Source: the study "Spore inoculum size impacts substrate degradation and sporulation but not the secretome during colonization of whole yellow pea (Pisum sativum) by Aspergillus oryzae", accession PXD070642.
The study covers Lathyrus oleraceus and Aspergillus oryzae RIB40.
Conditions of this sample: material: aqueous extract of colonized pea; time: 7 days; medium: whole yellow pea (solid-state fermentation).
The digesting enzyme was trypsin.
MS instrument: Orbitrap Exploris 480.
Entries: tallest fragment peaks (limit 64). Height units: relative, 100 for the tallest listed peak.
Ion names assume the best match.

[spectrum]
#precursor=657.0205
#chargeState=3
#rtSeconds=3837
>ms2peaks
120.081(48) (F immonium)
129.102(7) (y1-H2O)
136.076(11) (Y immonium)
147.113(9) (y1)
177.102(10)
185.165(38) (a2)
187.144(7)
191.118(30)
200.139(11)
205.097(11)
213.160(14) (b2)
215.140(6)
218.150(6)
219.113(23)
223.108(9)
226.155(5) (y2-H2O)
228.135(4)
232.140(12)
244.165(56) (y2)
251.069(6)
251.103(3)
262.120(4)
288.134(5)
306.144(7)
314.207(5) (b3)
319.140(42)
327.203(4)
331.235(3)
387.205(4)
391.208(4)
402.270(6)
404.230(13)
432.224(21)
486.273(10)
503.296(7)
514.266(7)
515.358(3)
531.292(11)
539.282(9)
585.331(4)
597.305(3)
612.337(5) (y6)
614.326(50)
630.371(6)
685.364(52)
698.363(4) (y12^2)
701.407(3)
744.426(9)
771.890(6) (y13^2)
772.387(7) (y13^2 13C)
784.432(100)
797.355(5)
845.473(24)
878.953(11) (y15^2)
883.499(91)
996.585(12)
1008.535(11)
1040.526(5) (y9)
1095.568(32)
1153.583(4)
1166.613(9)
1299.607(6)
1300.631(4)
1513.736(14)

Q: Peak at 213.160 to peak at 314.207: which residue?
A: The two peaks differ by 101.047; this matches threonine (T), residue mass 101.048.

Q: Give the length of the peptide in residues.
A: 17 residues in total.

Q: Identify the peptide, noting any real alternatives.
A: VITLFNQLHQYGPVDPK (confidence 99%)
Probably co-isolated: FASYTNDIALAK/2 at m/z 657.34, with y2 218.150, b2 219.113, b3 306.144, y3 331.235, y4 402.270, y5 515.358, y7 744.426, y8 845.473, y9 1008.535, y10 1095.568, y11 1166.613